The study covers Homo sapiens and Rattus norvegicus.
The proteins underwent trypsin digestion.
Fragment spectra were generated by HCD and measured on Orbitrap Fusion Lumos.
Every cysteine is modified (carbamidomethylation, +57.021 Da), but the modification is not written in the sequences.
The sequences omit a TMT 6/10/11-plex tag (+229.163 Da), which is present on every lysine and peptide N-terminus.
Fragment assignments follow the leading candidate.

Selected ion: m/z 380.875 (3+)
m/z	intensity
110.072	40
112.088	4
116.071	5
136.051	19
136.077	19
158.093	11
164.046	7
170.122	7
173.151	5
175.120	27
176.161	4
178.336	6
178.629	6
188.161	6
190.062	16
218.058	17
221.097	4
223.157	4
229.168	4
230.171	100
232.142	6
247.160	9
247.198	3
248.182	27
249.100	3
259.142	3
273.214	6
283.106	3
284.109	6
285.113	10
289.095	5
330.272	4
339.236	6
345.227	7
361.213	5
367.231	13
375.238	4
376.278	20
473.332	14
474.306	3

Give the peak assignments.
{"imm H": 110.072, "imm R-NH3": 112.088, "imm Y": 136.077, "y1-NH3": 158.093, "y1": 175.120, "whole tag": 230.171, "y2": 232.142, "a1": 339.236, "y3": 345.227, "b1": 367.231}

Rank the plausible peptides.
HYEHLGR - strong, 95%

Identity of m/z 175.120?
The m/z 175.120 peak is y1, meaning the last residue (R), charge 1+.

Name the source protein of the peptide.
Tumor necrosis factor receptor superfamily member 11A (TNFRSF11A, Q9Y6Q6, Homo sapiens), residues 39 to 45 (shared; other genes: 1).

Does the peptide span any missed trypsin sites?
Zero.

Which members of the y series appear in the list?
y1, y2 and y3.